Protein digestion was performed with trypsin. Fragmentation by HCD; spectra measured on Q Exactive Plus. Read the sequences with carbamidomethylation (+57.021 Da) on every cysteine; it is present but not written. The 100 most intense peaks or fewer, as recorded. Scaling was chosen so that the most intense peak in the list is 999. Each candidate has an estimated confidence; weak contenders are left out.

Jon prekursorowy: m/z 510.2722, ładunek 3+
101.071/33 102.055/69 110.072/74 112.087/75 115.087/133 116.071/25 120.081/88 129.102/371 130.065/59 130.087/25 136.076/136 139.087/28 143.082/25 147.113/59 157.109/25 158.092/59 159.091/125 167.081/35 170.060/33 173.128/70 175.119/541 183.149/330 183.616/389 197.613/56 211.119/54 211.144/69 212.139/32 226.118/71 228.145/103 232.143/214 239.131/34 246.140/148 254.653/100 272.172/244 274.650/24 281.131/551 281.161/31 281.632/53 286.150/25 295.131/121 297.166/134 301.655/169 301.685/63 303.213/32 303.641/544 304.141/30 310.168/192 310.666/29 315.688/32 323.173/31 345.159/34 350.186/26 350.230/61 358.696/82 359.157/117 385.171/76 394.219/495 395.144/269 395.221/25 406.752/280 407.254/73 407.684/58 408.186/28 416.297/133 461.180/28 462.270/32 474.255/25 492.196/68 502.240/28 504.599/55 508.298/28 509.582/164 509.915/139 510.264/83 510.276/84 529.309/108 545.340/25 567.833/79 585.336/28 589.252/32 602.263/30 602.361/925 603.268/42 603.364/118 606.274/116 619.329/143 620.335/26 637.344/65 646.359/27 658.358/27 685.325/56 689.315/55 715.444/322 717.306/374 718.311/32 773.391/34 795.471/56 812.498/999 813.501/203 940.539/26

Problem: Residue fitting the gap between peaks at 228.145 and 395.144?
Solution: With a residue mass of 166.998, serine (S) with phosphorylation matches the gap of 166.999.

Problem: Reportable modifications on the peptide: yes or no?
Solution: Modified: yes (phosphorylation on S3).

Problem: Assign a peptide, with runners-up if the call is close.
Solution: ARS(ph)PPQPLGELKR - 99%

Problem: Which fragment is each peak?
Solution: 812.498 y7, 602.361 y5, 175.119 y1, 394.219 b4-H3PO4, 717.306 b6, 183.149 int PL-CO, 715.444 y6, 406.752 y7++, 395.144 b3, 813.501 y7 iso1, 310.168 b6-H3PO4++, 246.140 b5-H3PO4++, 619.329 b6-H3PO4, 297.166 b3-H3PO4, 416.297 y3, 295.131 b5++, 603.364 y5 iso1, 359.157 b6++, 228.145 b2, 358.696 b7-H3PO4++, 567.833 y10++, 112.087 immonium R-NH3, 407.254 y7++ iso1, 226.118 int PQ, 211.144 int PL, 102.055 immonium E, 492.196 b4, 301.685 y5++, 158.092 y1-NH3, 407.684 b7++, 795.471 y7-NH3, 197.613 b4-H3PO4++, 689.315 a6, 504.599 parent-NH3+++, 211.119 b2-NH3, 101.071 immonium Q, 718.311 b6 iso1, 462.270 y8-NH3++, 589.252 b5, 303.213 y2, 323.173 int PPQ, 408.186 b7++ iso1, 585.336 y5-NH3, 620.335 b6-H3PO4 iso1, 157.109 y1-H2O, 545.340 y4, 395.221 b4-H3PO4 iso1

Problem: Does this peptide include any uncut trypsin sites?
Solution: Yes, 2: after R2 and K12.

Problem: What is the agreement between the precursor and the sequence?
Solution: From the calculated m/z, 510.2714, an error of +1.6 ppm follows.

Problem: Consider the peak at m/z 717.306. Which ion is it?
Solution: m/z 717.306, ion b6, the first 6 residues (ARSPPQ), charge 1+.

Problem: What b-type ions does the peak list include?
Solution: b2, b3, b4, b5, b6 and b7.